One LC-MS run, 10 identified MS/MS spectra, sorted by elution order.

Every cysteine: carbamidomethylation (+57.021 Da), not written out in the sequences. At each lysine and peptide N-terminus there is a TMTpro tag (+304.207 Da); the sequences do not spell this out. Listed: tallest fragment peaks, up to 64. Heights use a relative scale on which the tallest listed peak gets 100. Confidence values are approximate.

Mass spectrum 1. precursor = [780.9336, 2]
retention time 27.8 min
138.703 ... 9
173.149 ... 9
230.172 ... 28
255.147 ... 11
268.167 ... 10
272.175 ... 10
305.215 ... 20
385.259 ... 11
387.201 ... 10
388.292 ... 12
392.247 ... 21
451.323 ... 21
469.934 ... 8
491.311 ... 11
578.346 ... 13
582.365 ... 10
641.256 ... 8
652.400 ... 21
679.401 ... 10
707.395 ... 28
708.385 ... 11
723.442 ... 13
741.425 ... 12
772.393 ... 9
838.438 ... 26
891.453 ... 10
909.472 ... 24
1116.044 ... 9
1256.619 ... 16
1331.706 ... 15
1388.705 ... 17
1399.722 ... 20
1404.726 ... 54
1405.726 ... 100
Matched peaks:
intact tag	305.215
b1	392.247
y1	451.323
b2	491.311
b3	578.346
y3	652.400
a4	679.401
b4	707.395
y4	723.442
b5	838.438
b6-H2O	891.453
b6	909.472
Shortlist:
  SVSEMASNK: secure
Backbone bonds with an ion: 7 of 8

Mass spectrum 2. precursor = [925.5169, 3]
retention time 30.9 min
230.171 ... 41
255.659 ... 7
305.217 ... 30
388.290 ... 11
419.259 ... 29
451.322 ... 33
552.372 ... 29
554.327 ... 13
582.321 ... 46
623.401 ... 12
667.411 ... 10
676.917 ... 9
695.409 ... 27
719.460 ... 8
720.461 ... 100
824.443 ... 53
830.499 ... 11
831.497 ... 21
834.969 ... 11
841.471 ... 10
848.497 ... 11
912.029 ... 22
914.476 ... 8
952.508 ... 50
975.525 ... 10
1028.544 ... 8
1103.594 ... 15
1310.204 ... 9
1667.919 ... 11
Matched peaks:
intact tag	305.217
b1	419.259
y1	451.322
y2	552.372
a2	554.327
b2	582.321
y3	623.401
a3	667.411
b3	695.409
y4	720.461
b4	824.443
y5-H2O	830.499
y5-NH3	831.497
y9 2+	834.969
y11 2+	912.029
b10 2+	914.476
b5	952.508
int(PGKECV)	975.525
b14-NH3 2+	1103.594
b9	1667.919
Shortlist:
  NYLEQPGKECVQPATK: secure
Backbone bonds with an ion: 12 of 15; Protein: Sarcoplasmic/endoplasmic reticulum calcium ATPase 2 (Atp2a2, O55143); Position in protein: 989-1004; Organism: Mus musculus

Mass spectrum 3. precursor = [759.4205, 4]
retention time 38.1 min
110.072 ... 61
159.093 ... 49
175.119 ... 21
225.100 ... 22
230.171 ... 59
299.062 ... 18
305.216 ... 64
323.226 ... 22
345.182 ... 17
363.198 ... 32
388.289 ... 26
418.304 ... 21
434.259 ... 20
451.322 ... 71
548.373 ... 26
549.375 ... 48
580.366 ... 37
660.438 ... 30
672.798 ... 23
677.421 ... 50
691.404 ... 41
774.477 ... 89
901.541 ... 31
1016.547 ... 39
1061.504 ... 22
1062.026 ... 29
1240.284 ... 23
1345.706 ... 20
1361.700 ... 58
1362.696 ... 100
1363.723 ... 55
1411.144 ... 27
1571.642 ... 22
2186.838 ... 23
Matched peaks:
immonium H	110.072
intact tag	305.216
b1	434.259
y1	451.322
y2	580.366
y3	677.421
b4	691.404
y4	774.477
b6	901.541
Shortlist:
  ELSGPIDHSYFDKYPPEK: probable
Backbone bonds with an ion: 7 of 17; Protein: cGMP-dependent protein kinase 2 (Prkg2, Q61410); Position in protein: 731-748; Organism: Mus musculus

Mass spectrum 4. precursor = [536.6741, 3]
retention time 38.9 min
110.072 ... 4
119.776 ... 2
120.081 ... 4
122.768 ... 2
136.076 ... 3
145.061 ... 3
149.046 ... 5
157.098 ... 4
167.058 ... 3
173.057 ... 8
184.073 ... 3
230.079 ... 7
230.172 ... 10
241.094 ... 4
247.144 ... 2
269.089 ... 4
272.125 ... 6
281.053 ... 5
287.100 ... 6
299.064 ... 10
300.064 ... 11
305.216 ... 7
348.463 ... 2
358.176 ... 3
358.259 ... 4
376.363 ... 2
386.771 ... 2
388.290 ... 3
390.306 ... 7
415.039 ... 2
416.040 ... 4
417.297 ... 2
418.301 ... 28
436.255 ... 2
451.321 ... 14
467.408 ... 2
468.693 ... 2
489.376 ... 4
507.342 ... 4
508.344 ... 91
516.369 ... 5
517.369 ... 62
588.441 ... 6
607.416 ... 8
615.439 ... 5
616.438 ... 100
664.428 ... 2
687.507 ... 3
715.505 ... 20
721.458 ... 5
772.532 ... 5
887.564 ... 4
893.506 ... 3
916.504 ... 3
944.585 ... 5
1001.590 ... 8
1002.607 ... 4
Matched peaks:
int(GD-CO)	145.061
int(VG)	157.098
int(GD)	173.057
int(GDG)	230.079
int(VGD)	272.125
int(GDGG)	287.100
intact tag	305.216
a1	390.306
b1	418.301
y1	451.321
a2	489.376
y2	508.344
b2	517.369
a3	588.441
y3	607.416
b3	616.438
y4	664.428
b4	715.505
y5	721.458
b5	772.532
b6	887.564
y7	893.506
b7	944.585
b8	1001.590
Shortlist:
  LVVVGDGGVGK: secure
Backbone bonds with an ion: 10 of 10; Protein: Ras-related protein M-Ras (Mras, O08989); Position in protein: 16-26; Organism: Mus musculus

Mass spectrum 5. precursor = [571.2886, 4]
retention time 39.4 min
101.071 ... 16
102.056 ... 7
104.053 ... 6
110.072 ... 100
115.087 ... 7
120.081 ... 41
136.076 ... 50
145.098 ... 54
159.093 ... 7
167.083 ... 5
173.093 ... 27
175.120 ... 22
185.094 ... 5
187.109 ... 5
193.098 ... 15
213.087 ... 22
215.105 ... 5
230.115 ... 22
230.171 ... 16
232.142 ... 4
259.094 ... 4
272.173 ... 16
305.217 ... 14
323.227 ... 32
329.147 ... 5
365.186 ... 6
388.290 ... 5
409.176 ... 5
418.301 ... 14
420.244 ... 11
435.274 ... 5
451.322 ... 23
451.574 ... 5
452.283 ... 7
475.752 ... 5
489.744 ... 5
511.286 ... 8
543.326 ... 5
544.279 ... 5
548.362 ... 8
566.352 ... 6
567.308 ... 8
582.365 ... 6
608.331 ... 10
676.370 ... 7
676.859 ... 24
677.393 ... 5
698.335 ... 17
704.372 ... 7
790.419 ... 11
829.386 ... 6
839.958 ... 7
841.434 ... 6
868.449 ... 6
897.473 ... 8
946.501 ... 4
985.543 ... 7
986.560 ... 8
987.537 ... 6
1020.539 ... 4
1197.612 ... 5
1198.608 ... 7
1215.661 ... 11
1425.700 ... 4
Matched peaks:
immonium E	102.056
immonium M	104.053
immonium H	110.072
immonium F	120.081
y1	175.120
intact tag	305.217
b1	420.244
y3	435.274
b5 2+	489.744
y4	548.362
b2	567.308
a3	676.370
y5	677.393
b3	704.372
y6-H2O	790.419
b4	841.434
y8	1020.539
Shortlist:
  DFHHHHFPDMEIFLR: secure
Backbone bonds with an ion: 10 of 14; Protein: Carboxypeptidase D (Cpd, O89001); Position in protein: 499-513; Organism: Mus musculus

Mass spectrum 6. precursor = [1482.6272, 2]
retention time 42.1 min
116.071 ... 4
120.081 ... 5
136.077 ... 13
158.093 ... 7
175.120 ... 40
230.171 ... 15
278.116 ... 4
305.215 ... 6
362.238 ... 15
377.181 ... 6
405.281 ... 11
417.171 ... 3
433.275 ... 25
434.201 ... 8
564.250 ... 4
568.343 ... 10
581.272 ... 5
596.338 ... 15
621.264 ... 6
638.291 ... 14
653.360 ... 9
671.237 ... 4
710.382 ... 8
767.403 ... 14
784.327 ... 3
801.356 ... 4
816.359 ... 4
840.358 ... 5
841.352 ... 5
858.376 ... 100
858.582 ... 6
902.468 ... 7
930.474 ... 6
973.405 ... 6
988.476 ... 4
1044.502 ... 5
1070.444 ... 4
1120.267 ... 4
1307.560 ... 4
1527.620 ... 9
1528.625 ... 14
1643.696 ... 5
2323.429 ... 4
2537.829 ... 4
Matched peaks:
immonium F	120.081
immonium Y	136.077
y1-NH3	158.093
y1	175.120
int(YN)	278.116
intact tag	305.215
b1	362.238
y3	377.181
a2	405.281
y4-NH3	417.171
b2	433.275
y4	434.201
a3	568.343
y5	581.272
b3	596.338
y6-NH3	621.264
y6	638.291
b4	653.360
b5	710.382
b6	767.403
y7-NH3	784.327
y7	801.356
y8-NH3	841.352
y8	858.376
a7	902.468
b7	930.474
y9	973.405
b9	1044.502
y14	1527.620
y14 M+1	1528.625
Shortlist:
  GAYGGGYGGYDDYGGYNDGYGFGSDR: secure
Backbone bonds with an ion: 17 of 25; Protein: Heterogeneous nuclear ribonucleoprotein H2 (Hnrnph2, P70333); Position in protein: 234-259; Organism: Mus musculus

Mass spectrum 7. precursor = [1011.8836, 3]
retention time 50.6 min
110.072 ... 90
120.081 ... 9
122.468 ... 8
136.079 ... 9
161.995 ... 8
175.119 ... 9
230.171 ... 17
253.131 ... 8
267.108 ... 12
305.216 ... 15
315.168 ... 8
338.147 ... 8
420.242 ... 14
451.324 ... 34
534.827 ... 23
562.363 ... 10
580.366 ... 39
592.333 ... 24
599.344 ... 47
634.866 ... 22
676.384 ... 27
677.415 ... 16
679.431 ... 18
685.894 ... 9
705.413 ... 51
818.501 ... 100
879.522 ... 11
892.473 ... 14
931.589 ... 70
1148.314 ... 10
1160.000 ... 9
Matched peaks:
immonium H	110.072
int(HE)	267.108
intact tag	305.216
int(HEA)	338.147
b1	420.242
y1	451.324
b7 2+	534.827
y2-H2O	562.363
y2	580.366
b3	592.333
b8 2+	599.344
b9 2+	634.866
b10-H2O 2+	676.384
a4	677.415
y3	679.431
b4	705.413
b5	818.501
y5	879.522
b14 2+	892.473
b6	931.589
Shortlist:
  DATLLIHEATLEDGLEEEAVEK: secure
Backbone bonds with an ion: 13 of 21; Protein: Zinc phosphodiesterase ELAC protein 2 (Elac2, Q80Y81); Position in protein: 675-696; Organism: Mus musculus

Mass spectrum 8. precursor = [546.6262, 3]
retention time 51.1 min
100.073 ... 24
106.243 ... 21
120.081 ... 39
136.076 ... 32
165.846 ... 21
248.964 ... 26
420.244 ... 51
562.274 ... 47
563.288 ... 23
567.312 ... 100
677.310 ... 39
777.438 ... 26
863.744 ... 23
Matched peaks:
immonium F	120.081
b1	420.244
y5	562.274
b2	567.312
y6	677.310
b4	777.438
Shortlist:
  DFPLALDIGCGR: probable
Backbone bonds with an ion: 5 of 11; Protein: Arginine-hydroxylase NDUFAF5, mitochondrial (Ndufaf5, A2APY7); Position in protein: 89-100; Organism: Mus musculus

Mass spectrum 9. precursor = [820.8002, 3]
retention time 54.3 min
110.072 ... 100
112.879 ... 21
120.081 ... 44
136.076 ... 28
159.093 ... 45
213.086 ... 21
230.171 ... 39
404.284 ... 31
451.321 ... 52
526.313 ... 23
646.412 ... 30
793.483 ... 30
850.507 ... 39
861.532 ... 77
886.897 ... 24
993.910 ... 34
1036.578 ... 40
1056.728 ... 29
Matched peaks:
immonium H	110.072
immonium F	120.081
immonium W	159.093
int(PD)	213.086
b1	404.284
y1	451.321
b3	646.412
b4	793.483
b5	850.507
y5	861.532
b6	1036.578
Shortlist:
  VLEFGWPDLHTPALEK: probable
Backbone bonds with an ion: 7 of 15; Protein: Tensin-1 (Tns1, E9Q0S6); Position in protein: 245-260; Organism: Mus musculus

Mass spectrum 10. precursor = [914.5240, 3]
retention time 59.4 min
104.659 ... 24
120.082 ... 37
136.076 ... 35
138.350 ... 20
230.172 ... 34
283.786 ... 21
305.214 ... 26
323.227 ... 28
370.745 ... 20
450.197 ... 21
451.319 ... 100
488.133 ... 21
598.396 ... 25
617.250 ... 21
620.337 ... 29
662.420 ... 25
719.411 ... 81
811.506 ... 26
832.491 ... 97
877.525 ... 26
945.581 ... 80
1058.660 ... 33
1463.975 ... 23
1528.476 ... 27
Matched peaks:
immonium F	120.082
immonium Y	136.076
intact tag	305.214
y1	451.319
y2	598.396
b2	620.337
b3	719.411
y5	811.506
b4	832.491
b5	945.581
b6	1058.660
Shortlist:
  WEVLIIGPPDTLYEGGVFK: probable
Backbone bonds with an ion: 8 of 18; Protein: Ubiquitin-conjugating enzyme E2 G1 (Ube2g1, P62254); Position in protein: 38-56; Organism: Mus musculus

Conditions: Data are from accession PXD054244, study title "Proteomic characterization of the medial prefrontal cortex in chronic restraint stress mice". Source species: Mus musculus. Recorded for this sample: material: medial prefrontal cortex. For digestion, trypsin was used. Spectrometer: Orbitrap Fusion Lumos.